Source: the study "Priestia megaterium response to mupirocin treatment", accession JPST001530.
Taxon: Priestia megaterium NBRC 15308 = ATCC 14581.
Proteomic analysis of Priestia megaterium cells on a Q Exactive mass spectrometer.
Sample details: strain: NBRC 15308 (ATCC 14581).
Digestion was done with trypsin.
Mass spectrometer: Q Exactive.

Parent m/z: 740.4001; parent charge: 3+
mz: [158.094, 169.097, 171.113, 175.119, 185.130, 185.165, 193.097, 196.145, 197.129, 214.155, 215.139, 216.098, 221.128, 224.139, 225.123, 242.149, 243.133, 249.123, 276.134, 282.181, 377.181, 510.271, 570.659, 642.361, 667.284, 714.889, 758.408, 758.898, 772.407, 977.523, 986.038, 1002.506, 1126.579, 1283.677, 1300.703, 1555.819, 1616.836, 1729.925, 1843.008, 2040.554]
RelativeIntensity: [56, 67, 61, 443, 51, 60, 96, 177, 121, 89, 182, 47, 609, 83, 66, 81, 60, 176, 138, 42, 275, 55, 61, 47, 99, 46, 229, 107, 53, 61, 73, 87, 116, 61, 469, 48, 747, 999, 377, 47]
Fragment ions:
ion	m/z
y1 +R	175.119
y8(2+)	510.271
y11 +PAL	1300.703
y12(2+) +Q	714.889
y14 +TS	1616.836
y15 +I	1729.925
y16 +I	1843.008
y17(2+) +Q	986.038
b2 +TF	249.123
b3 +Q	377.181
y1-NH3	158.094
y8-NH3	1002.506
y11-NH3	1283.677
y17-NH3(2+)	977.523
a2	221.128
internal PA	169.097
internal AL	185.130
internal IT-H2O	197.129
internal QI-CO	214.155
internal IT	215.139
internal SQ	216.098
internal QI	242.149
internal FQ	276.134
internal PAL	282.181
Candidate: TFQIITSQPALMVETIRDR
Posterior probability: 50%
Other candidates: TFQIITSQPAIMVETIRDR 50%